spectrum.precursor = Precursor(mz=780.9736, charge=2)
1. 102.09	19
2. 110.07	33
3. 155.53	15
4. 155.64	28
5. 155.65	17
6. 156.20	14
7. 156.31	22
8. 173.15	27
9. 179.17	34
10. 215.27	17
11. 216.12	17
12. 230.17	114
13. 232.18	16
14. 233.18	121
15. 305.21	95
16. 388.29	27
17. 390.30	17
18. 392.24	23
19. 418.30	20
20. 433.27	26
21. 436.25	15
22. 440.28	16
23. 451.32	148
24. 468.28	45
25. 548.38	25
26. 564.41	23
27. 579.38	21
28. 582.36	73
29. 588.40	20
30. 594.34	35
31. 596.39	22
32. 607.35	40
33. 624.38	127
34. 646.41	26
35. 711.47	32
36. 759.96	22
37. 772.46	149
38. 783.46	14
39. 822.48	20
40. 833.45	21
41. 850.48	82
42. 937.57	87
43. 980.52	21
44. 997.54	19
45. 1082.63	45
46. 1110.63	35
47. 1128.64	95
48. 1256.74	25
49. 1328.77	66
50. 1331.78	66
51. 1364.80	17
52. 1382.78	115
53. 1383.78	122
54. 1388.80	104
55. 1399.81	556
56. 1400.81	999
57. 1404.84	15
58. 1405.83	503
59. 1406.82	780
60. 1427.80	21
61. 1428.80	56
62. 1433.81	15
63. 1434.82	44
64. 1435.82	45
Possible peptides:
* [TMTpro]-YRPEFLK[TMTpro] (0.95)
Mods: a TMTpro tag on the N-terminus and a TMTpro tag on K7 | Elemental formula: C62[13C]14H119N13[15N]4O17 | Calculated monoisotopic mass: 1559.9321 Da | Bonds covered: 5 of 6 | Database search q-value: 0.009 | Protein match: Sedoheptulokinase (SHPK, Q9UHJ6) | Position in protein: 164-170 | Organism: Homo sapiens | Observed mass: 1559.933 Da
Fragment ions:
y1: 451.32
y2: 564.41
y3: 711.47
y5: 937.57
b1: 468.28
b2: 624.38
b4: 850.48
b5: 997.54
b6: 1110.63
b2-NH3: 607.35
b4-NH3: 833.45
b5-NH3: 980.52
a1: 440.28
a2: 596.39
a4: 822.48
a6: 1082.63
prec-NH3^2: 772.46
intact tag: 305.21

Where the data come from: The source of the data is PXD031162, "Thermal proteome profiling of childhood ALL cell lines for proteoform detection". The sample was sourced from Homo sapiens. The sample: material: cells; health: childhood B cell precursor acute lymphoblastic leukemia; extract: soluble protein after heat treatment; fraction: 56. Proteins were subjected to digestion with trypsin. MS2 spectra: HCD, acquired on Q Exactive HF.